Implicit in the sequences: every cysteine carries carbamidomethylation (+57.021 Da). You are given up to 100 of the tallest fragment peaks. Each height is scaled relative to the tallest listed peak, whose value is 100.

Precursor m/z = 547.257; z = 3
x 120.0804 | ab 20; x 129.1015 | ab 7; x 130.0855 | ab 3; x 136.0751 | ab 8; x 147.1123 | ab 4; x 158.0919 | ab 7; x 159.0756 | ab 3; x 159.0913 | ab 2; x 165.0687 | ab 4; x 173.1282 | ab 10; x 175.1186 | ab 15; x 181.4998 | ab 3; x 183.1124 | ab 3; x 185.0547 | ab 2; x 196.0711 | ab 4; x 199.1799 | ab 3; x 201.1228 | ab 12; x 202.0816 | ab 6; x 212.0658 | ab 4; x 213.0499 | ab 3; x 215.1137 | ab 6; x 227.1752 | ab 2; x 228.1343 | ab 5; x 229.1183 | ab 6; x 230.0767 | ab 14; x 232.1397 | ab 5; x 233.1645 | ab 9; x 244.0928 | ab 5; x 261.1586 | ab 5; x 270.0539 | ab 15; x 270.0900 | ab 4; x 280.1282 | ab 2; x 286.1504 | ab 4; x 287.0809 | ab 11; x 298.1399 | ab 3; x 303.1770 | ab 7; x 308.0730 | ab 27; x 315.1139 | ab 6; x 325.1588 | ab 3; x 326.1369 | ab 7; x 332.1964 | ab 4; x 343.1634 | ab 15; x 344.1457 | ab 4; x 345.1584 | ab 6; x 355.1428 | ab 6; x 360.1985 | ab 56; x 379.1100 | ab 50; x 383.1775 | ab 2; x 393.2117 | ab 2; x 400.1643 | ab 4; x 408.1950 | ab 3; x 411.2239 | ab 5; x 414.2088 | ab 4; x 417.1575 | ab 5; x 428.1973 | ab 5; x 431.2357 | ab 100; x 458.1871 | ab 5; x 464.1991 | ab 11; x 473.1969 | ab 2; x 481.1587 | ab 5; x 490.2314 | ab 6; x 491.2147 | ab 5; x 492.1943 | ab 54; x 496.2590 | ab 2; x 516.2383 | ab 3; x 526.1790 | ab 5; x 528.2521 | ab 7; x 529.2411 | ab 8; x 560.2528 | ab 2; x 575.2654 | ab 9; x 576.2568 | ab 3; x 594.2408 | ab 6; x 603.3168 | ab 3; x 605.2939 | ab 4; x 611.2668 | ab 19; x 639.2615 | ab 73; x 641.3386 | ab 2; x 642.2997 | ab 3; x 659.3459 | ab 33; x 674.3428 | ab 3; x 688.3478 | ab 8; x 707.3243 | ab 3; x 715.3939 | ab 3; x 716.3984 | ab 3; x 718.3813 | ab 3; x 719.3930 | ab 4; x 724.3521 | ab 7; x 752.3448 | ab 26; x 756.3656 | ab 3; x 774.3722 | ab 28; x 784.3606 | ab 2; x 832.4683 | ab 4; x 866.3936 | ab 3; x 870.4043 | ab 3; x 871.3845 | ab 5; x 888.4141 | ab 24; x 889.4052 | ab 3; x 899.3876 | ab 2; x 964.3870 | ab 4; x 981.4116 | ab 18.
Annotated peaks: 175.12 = y1; 232.14 = y2; 303.18 = y3; 360.20 = y4; 431.24 = y5; 659.35 = y7; 774.37 = y8; 888.41 = y9; 308.07 = b2; 379.11 = b3; 492.19 = b4; 639.26 = b5; 752.34 = b6; 866.39 = b7; 981.41 = b8; 158.09 = y1-NH3; 215.11 = y2-NH3; 286.15 = y3-NH3; 414.21 = y5-NH3; 528.25 = y6-H2O; 529.24 = y6-NH3; 641.34 = y7-H2O; 756.37 = y8-H2O; 870.40 = y9-H2O; 871.38 = y9-NH3; 315.11 = b3-CH4SO; 428.20 = b4-CH4SO; 575.27 = b5-CH4SO; 688.35 = b6-CH4SO; 964.39 = b8-NH3; 464.20 = a4; 611.27 = a5; 724.35 = a6; 201.12 = internal DL-CO; 202.08 = internal ND-CO; 228.13 = internal IN; 229.12 = internal DL; 230.08 = internal ND; 233.16 = internal LF-CO; 244.09 = internal DAG; 261.16 = internal LF; 332.20 = internal ALF; 343.16 = internal IND; 344.15 = internal DLD; 345.16 = internal CAL; 458.19 = internal NDLD; 490.23 = internal FIND; 120.08 = Imm-F
Best hit: M[Oxidation]CALFINDLDAGAGR, probability 99%
Chemical formula: C68H110N20O23S2; Theoretical neutral mass: 1638.7494 Da; Bond coverage: 12 of 14; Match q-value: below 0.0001; Order not shown by the fragments: M1-C2, L9-D10

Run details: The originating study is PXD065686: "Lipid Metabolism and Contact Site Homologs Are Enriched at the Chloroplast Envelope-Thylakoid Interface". The sample was sourced from Lathyrus oleraceus. Conditions of this sample: material: chloroplast membrane fraction; extract: sucrose gradient membrane fraction, in-gel tryptic digest. The digestion used trypsin. Recorded on Orbitrap Eclipse.